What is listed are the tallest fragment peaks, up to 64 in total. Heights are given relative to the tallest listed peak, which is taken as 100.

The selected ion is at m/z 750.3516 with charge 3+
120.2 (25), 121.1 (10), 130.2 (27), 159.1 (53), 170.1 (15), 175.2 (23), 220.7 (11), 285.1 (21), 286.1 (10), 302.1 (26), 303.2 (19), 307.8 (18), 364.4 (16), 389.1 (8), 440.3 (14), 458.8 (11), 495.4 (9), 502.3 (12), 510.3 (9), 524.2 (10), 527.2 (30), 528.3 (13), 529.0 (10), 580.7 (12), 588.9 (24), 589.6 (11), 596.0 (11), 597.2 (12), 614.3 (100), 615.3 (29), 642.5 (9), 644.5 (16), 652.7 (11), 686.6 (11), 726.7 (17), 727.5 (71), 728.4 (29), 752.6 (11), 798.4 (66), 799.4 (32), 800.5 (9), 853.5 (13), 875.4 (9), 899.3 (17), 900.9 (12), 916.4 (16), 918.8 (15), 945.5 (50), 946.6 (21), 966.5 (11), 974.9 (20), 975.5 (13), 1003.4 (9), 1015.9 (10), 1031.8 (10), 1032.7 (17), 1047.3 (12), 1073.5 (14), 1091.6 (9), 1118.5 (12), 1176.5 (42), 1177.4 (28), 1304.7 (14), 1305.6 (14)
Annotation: 614.3: y5; 727.5: y6; 798.4: y7; 159.1: imm W; 945.5: y8; 1176.5: b9; 799.4: y7 isotope; 527.2: y4; 615.3: y5 isotope; 728.4: y6 isotope; 1177.4: b9 isotope; 302.1: b2; 120.2: imm F; 588.9: b9^2; 175.2: y1; 285.1: y2-H2O or b2-NH3; 946.6: y8 isotope; 303.2: y2; 307.8: y5^2; 916.4: b7; 364.4: y6^2; 1305.6: b10 isotope; 1304.7: b10; 1073.5: y9; 440.3: y3; 528.3: y4 isotope; 502.3: b4; 597.2: y5-NH3; 1047.3: b8; 458.8: b7^2; 652.7: b10^2; 220.7: y3^2; 524.2: b8^2
What it could be:
* WDISREEMEQFALSSHQR	very strong, 99%
PTMs: none; Elemental formula: C96H145N29O32S; Monoisotopic mass: 2248.0331 Da; Backbone bonds with an ion: 13 of 17; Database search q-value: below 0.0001; Protein match: Acetyl-CoA acetyltransferase (MSMEG_6008, A0R4Z5); Precursor neutral mass: 2248.033 Da; Stretches of unproven order: W1-D2, I3-S4, R5-E7

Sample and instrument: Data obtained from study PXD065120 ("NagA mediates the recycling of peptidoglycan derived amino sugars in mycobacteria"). Sample species: Mycolicibacterium smegmatis. Sample details: material: whole cells; medium: Middlebrook 7H9; time: mid-exponential phase (OD600 0.8); genotype: wild type. The proteins were cleaved with trypsin. Acquisition instrument: Orbitrap Fusion. Fragment tolerance: 0.5 m/z.